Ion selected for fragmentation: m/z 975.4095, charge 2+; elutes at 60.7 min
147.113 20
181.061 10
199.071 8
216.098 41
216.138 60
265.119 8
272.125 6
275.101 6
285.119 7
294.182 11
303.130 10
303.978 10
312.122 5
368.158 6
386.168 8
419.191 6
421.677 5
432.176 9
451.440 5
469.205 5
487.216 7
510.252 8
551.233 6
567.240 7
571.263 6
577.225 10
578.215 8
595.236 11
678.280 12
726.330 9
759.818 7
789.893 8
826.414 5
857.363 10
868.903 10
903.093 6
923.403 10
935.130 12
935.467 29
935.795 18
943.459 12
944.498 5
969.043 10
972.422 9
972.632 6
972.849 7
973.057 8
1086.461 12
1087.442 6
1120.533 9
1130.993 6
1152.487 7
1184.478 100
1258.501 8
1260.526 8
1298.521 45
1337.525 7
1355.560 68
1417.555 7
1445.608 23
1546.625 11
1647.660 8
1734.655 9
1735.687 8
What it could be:
#1 SQSTTFNPDDMSESEFK | 0.99
Modifications: none
Matched intensity: 39%
Bonds covered: 12 of 16
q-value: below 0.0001
Species: Bos taurus
Measured neutral mass: 1948.804 Da
Annotation:
147.113 20 y1
181.061 10 ?
199.071 8 b2-NH3
216.098 41 b2
216.138 60 ?
265.119 8 ?
272.125 6 ?
275.101 6 ?
285.119 7 b3-H2O
294.182 11 y2
303.130 10 b3
303.978 10 ?
312.122 5 ?
368.158 6 ?
386.168 8 b4-H2O
419.191 6 ?
421.677 5 ?
432.176 9 ?
451.440 5 ?
469.205 5 ?
487.216 7 b5-H2O
510.252 8 y4
551.233 6 ?
567.240 7 ?
571.263 6 ?
577.225 10 ?
578.215 8 ?
595.236 11 ?
678.280 12 ?
726.330 9 y6
759.818 7 ?
789.893 8 ?
826.414 5 ?
857.363 10 y7
868.903 10 ?
903.093 6 ?
923.403 10 ?
935.130 12 ?
935.467 29 ?
935.795 18 ?
943.459 12 ?
944.498 5 ?
969.043 10 ?
972.422 9 ?
972.632 6 ?
972.849 7 ?
973.057 8 ?
1086.461 12 ?
1087.442 6 y9
1120.533 9 ?
1130.993 6 ?
1152.487 7 ?
1184.478 100 y10
1258.501 8 ?
1260.526 8 ?
1298.521 45 y11
1337.525 7 ?
1355.560 68 ?
1417.555 7 ?
1445.608 23 y12
1546.625 11 y13
1647.660 8 y14
1734.655 9 ?
1735.687 8 ?

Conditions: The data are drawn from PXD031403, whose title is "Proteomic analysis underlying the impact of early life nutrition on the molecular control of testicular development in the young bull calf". This one is from Bos taurus. Recorded for this sample: material: testes parenchyma. The proteins underwent trypsin digestion. Acquired on Q Exactive with HCD.